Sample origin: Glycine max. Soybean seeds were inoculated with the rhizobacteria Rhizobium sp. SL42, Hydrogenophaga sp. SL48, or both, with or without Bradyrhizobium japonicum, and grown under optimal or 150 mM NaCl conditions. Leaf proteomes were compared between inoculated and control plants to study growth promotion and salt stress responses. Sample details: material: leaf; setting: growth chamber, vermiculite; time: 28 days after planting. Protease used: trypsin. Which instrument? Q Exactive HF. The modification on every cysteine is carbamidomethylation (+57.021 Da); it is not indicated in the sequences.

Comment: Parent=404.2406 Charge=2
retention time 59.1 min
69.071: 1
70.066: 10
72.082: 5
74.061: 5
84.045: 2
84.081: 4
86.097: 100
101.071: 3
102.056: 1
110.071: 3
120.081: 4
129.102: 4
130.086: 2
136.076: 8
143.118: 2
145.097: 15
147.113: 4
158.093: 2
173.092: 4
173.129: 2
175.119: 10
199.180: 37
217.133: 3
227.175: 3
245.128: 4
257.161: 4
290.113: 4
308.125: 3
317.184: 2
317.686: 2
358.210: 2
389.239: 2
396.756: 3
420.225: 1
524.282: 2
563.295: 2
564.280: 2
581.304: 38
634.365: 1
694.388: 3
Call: LIGSYVR
Match confidence: 98%
Molecular formula: C37H62N10O10
Theoretical neutral mass: 806.4650 Da
Precursor error: +2.0 ppm
Explained intensity: 72%
Bond coverage: 4 of 6
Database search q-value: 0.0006
Protein: CBM20 domain-containing protein (GLYMA_10G298000, A0A0R0I7Q2)
Observed mass: 806.467 Da
Residues whose order the peaks leave open: S4-V6
Peak identities: V immonium 72.082; L/I immonium 86.097; Y immonium 136.076; y1-NH3 158.093; y1 175.119; a2 199.180; b2 227.175; y2-NH3 257.161; internal GSY-H2O 290.113; internal GSY 308.125; y3-NH3 420.225; y4 524.282; y5-H2O 563.295; y5-NH3 564.280; y5 581.304; y6 694.388